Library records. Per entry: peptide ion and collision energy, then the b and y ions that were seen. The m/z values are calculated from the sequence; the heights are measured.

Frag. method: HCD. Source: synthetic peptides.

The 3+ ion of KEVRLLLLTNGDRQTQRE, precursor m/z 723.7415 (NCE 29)
    409.217   100 (y6++)
    148.060   56 (y1)
    715.871   45 (y12++)
    828.955   28 (y14++)
    661.326   22 (y5)
    772.413   18 (y13++)
    933.531   17 (b16++)
    659.329   16 (y11++)
    426.787   15 (b7++)
    483.329   14 (b8++)
    852.567   14 (b7)
    602.787   11 (y10++)
    495.242   11 (y8++)
    1352.790   10 (b12)
    533.268   9 (y4)
    932.454   9 (y7)
    533.853   8 (b9++)
    513.314   8 (b4)
    258.145   7 (b2)
    304.162   6 (y2)

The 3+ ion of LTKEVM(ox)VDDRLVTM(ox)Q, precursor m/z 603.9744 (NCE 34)
    147.076   100 (y1)
    472.277   36 (b4)
    294.112   32 (y2)
    602.306   31 (b10++)
    658.848   29 (b11++)
    215.139   23 (b2)
    708.382   23 (b12++)
    395.159   20 (y3)
    718.380   18 (b6)
    571.345   17 (b5)
    758.906   14 (b13++)
    343.234   9 (b3)
    817.449   8 (b7)
    993.467   6 (y8)
    359.694   6 (b6++)
    932.476   6 (b8)
    1092.535   4 (y9)
    878.440   4 (y7)
    1047.503   3 (b9)
    524.255   3 (b9++)
    832.423   2 (b14++)
    607.312   2 (y5)
    1316.688   2 (b11)
    409.228   2 (b7++)

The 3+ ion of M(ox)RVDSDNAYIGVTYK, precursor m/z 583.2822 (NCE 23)
    567.314   100 (y5)
    680.398   95 (y6)
    905.378   67 (b8)
    843.461   67 (y7)
    453.193   48 (b8++)
    417.674   47 (b7++)
    834.341   27 (b7)
    1068.442   22 (b9)
    720.298   17 (b6)
    534.724   15 (b9++)
    422.234   13 (y7++)
    340.703   11 (y6++)
    411.224   11 (y3)
    914.498   10 (y8)
    510.292   7 (y4)
    360.653   5 (b6++)
    310.176   5 (y2)
    518.239   4 (b4)
    605.271   4 (b5)
    591.266   4 (b10++)
    147.113   2 (y1)
    1028.541   2 (y9)
    619.777   2 (b11++)
    457.753   1 (y8++)
    514.774   1 (y9++)
    719.835   1 (b13++)
    304.144   1 (b2)

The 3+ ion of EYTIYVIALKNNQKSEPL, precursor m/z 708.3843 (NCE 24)
    808.954   100 (y14++)
    229.155   84 (y2)
    727.422   53 (y13++)
    677.888   47 (y12++)
    621.346   29 (y11++)
    293.113   24 (b2)
    865.496   19 (y15++)
    916.020   17 (y16++)
    394.161   15 (b3)
    585.828   12 (y10++)
    529.285   11 (y9++)
    132.102   11 (y1)
    1057.564   8 (y9)
    929.469   8 (y8)
    573.324   6 (y5)
    997.552   5 (y17++)
    701.383   4 (y6)
    815.426   4 (y7)
    1170.648   3 (y10)

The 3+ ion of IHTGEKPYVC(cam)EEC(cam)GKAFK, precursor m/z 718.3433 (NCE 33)
    251.150   100 (b2)
    1487.666   25 (y12)
    147.113   24 (y1)
    1128.481   23 (y9)
    951.940   15 (y16++)
    839.408   15 (y7)
    710.365   15 (y6)
    294.181   14 (y2)
    352.198   13 (b3)
    968.451   12 (y8)
    1227.550   11 (y10)
    365.218   11 (y3)
    808.384   10 (y13++)
    744.336   9 (y12++)
    538.262   6 (b5)
    1390.613   5 (y11)
    550.335   4 (y5)
    493.313   3 (y4)

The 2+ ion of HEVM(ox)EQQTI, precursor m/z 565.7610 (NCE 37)
    513.213   100 (b4)
    267.109   81 (b2)
    366.177   70 (b3)
    642.255   69 (b5)
    233.150   68 (y2)
    132.102   60 (y1)
    770.314   53 (b6)
    321.631   32 (b5++)
    257.110   20 (b4++)
    898.372   16 (b7)